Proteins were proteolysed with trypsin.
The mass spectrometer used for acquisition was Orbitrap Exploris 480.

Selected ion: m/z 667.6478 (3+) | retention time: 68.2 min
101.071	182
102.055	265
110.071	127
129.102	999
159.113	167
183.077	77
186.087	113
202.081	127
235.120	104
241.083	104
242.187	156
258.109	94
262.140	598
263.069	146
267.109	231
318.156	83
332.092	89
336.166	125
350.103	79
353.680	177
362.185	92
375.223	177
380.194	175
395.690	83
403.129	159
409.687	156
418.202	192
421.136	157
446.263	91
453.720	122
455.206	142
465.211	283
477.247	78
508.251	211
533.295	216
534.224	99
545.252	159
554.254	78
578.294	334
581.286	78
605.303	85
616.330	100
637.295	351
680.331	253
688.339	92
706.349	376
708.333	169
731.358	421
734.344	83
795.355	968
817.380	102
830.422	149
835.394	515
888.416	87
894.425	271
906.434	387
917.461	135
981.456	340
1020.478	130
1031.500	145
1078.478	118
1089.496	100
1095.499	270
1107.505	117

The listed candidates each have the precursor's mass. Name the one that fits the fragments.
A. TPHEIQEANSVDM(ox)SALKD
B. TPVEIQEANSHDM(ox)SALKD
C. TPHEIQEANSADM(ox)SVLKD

Select A (TPHEIQEANSVDM(ox)SALKD).

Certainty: 99%
Peaks accounted for: y2 = 262.140, y3 = 375.223, y4 = 446.263, y5 = 533.295, y6 = 680.331, y7 = 795.355, y8 = 894.425, y9 = 981.456, y10 = 1095.499, b3 = 336.166, b4 = 465.211, b5 = 578.294, b6 = 706.349, b6^2 = 353.680, b7 = 835.394, b7^2 = 418.202, b8 = 906.434, b8^2 = 453.720, b9 = 1020.478, b10 = 1107.505, b10^2 = 554.254, y6-64 = 616.330, y7-64 = 731.358, y8-64 = 830.422, y9-64 = 917.461, y10-64 = 1031.500, y10-17 = 1078.478, b3-18 = 318.156, b6-18 = 688.339, b7-18 = 817.380, b7-17^2 = 409.687, b8-18 = 888.416, b10-18 = 1089.496, b10-18^2 = 545.252, int(AN) = 186.087, int(NS) = 202.081, int(PH) = 235.120, int(LK) = 242.187, int(QE) = 258.109, int(DM(ox)) = 263.069, int(HE) = 267.109, int(DM(ox)S-18) = 332.092, int(DM(ox)S) = 350.103, int(HEI-18) = 362.185, int(HEI) = 380.194, int(DM(ox)SA) = 421.136, int(PHEI) = 477.247, int(HEIQ) = 508.251, int(PHEIQ) = 605.303, int(PHEIQE) = 734.344, immonium Q = 101.071, immonium E = 102.055, immonium H = 110.071